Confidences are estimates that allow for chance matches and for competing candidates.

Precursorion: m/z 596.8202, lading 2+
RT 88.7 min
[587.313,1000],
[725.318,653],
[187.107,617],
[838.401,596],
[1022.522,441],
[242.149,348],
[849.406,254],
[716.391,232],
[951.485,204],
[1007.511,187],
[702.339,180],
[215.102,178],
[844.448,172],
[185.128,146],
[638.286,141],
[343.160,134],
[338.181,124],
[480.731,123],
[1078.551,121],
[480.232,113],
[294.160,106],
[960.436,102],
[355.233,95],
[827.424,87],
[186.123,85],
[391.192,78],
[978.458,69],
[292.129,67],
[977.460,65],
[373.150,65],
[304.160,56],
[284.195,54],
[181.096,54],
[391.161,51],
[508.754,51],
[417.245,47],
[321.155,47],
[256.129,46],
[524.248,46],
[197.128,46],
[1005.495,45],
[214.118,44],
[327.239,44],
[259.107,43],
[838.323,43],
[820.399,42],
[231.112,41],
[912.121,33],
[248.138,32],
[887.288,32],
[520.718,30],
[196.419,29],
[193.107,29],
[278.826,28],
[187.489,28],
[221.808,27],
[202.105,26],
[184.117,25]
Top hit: AVALLSNGEYR
Confidence: 99%
Mods: none | Share of listed intensity explained: 36% | Bond coverage: 7 of 10 | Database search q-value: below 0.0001 | Protein match: TPR domain protein (CT0764, Q8KEC5) | Species: Chlorobaculum tepidum | Observed mass: 1191.626 Da | Residues the ladder does not order: A1-V2, G8-E9, Y10-R11
Fragment matches: 338.181 [y2] | 524.248 [y4] | 638.286 [y5] | 725.318 [y6] | 838.401 [y7] | 951.485 [y8] | 1022.522 [y9] | 242.149 [b3] | 355.233 [b4] | 321.155 [y2-NH3] | 820.399 [y7-H2O] | 1005.495 [y9-NH3] | 327.239 [a4] | 284.195 [int VAL]
Likely interfering peptide: DVQFDPVTDR, charge 2, m/z 596.29; its peaks: 215.102 [b2] | 343.160 [b3] | 391.192 [y3] | 587.313 [y5] | 702.339 [y6] | 849.406 [y7] | 977.460 [y8]

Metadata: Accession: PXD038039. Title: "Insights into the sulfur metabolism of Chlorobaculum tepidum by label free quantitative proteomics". Taxon: Chlorobaculum tepidum TLS. Proteolysis: trypsin. Fragmentation was done with HCD.